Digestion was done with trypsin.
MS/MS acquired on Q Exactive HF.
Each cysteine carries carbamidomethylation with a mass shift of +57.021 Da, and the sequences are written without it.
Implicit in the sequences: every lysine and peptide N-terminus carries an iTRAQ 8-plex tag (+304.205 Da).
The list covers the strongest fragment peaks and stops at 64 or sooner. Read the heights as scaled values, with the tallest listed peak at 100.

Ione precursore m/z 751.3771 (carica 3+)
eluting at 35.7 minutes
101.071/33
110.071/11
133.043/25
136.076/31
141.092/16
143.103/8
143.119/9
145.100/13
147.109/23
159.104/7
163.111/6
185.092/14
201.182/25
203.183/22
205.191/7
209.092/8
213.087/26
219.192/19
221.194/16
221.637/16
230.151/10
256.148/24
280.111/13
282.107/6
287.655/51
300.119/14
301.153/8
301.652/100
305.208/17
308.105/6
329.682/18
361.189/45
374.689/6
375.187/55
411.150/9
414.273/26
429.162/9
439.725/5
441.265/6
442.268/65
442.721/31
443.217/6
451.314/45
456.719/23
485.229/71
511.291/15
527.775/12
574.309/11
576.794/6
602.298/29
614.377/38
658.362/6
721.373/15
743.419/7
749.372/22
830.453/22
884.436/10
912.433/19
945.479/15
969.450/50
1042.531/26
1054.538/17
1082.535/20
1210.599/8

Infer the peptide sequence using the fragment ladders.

The precursor at m/z 751.3771 with charge 3+ has a neutral mass of 2251.109 Da.

Reading from the C-terminal end, the y series starts at water plus a proton (19.018):
y1 451.314: +432.296 = K(+304.21)
y2 614.377: +163.063 = Y
y3 743.419: +129.042 = E
y4 830.453: +87.034 = S
y5 945.479: +115.026 = D
y6 1042.531: +97.052 = P
Going from the last y ion to the whole peptide (MH+): 1209.59 = an unassigned stretch

Reading from the N-terminal end, the b series starts at a proton (1.007):
b1 442.268: +441.261 = H with the terminal +304.21
b2 602.298: +160.030 = C(+57.02)
b3 749.372: +147.074 = F
b4 912.433: +163.061 = Y
b5 969.450: +57.017 = G
b6 1082.535: +113.085 = L/I
b7 1210.599: +128.064 = Q

Record: peptide HCFYGLQPDSEYK, matched; mass 2251.119 Da, calculated. The mass differences alone cannot distinguish L from I.

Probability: 99%
Identified fragments: 451.314 [y1] | 614.377 [y2] | 743.419 [y3] | 830.453 [y4] | 945.479 [y5] | 1042.531 [y6] | 442.268 [b1] | 221.637 [b1 2+] | 602.298 [b2] | 301.652 [b2 2+] | 749.372 [b3] | 375.187 [b3 2+] | 912.433 [b4] | 456.719 [b4 2+] | 969.450 [b5] | 485.229 [b5 2+] | 1082.535 [b6] | 1210.599 [b7] | 576.794 [y7-H2O 2+] | 414.273 [a1] | 574.309 [a2] | 721.373 [a3] | 884.436 [a4] | 1054.538 [a6] | 185.092 [internal PD-CO] | 213.087 [internal PD] | 280.111 [internal CF-CO] | 282.107 [internal PDS-H2O] | 300.119 [internal PDS] | 308.105 [internal CF] | 429.162 [internal PDSE] | 101.071 [imm(Q)] | 110.071 [imm(H)] | 133.043 [imm(C(cam))] | 136.076 [imm(Y)] | 305.208 [intact tag]